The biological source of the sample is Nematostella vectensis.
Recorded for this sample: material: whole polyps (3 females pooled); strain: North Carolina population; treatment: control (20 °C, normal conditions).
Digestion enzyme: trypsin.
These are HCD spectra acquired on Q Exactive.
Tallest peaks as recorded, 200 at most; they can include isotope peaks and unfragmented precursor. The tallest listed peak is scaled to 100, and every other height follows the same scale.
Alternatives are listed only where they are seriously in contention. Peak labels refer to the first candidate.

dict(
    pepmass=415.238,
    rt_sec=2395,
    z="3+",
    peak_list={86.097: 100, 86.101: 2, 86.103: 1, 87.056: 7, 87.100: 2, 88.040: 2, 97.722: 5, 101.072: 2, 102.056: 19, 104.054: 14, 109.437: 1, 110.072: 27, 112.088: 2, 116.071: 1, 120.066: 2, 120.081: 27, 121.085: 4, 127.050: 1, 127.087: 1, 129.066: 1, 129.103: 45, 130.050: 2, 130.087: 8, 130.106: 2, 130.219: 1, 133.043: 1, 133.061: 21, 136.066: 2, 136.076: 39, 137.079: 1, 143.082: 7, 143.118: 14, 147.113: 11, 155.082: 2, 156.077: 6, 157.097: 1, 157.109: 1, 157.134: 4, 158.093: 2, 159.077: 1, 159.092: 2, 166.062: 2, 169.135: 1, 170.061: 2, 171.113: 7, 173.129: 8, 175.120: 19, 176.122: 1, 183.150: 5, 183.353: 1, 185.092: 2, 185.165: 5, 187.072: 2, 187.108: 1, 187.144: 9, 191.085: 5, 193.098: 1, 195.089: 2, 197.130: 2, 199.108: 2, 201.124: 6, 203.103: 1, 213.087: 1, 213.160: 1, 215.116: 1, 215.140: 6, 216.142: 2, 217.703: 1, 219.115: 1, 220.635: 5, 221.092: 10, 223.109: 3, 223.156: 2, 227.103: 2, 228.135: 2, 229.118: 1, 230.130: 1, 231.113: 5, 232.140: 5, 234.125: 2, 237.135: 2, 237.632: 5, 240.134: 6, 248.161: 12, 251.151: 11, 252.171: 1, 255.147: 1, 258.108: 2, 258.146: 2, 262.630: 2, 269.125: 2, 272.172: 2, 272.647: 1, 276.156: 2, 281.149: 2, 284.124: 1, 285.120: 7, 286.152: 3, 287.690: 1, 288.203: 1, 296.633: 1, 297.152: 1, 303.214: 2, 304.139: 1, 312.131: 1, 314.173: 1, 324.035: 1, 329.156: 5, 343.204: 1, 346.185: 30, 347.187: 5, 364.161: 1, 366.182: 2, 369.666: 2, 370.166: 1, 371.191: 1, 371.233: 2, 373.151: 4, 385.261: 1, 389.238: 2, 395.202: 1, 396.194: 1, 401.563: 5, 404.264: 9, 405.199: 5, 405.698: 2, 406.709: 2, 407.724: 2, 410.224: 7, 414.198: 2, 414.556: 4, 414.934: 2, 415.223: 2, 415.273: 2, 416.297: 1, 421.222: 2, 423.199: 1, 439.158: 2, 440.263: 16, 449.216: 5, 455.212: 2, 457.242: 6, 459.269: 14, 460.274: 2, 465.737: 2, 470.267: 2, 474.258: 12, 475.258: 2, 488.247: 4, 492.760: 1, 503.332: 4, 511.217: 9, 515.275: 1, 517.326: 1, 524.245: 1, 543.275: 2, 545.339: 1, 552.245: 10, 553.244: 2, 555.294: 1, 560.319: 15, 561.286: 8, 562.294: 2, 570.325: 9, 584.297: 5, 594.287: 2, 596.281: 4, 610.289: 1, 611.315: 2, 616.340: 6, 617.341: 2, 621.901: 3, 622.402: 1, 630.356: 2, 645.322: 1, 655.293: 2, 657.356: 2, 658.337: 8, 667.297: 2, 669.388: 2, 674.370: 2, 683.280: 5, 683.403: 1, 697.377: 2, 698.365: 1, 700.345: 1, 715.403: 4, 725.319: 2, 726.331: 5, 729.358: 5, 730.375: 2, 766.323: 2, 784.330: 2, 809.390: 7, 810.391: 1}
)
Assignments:
86.097	immonium L/I
129.103	y_1-H2O
120.081	b_3-H2O 2+
102.056	immonium E
474.258	y_4
248.161	y_2
147.113	y_1
570.325	b_6
561.286	y_5
130.087	y_1-NH3
457.242	b_5
240.134	b_3-NH3
237.632	y_4 2+
543.275	y_5-H2O
674.370	y_6
185.092	b_4-NH3 2+
258.108	int(GEA)
130.106	y_1-H2O M+1
562.294	y_5 M+1
281.149	y_5 2+
475.258	y_4 M+1
371.191	int(GEAL)
229.118	y_4-NH3 2+
314.173	int(EAL)
116.071	y_2-NH3 2+
Candidates, best first:
1. AKGEALLSPETK | very strong, 99%
Mods: none
Theoretical neutral mass: 1242.6820 Da
Bonds covered: 6 of 11
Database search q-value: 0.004
Protein match: Thyroglobulin type-1 domain-containing protein (NEMVEDRAFT_v1g107430, A7S7C1)
Species: Nematostella vectensis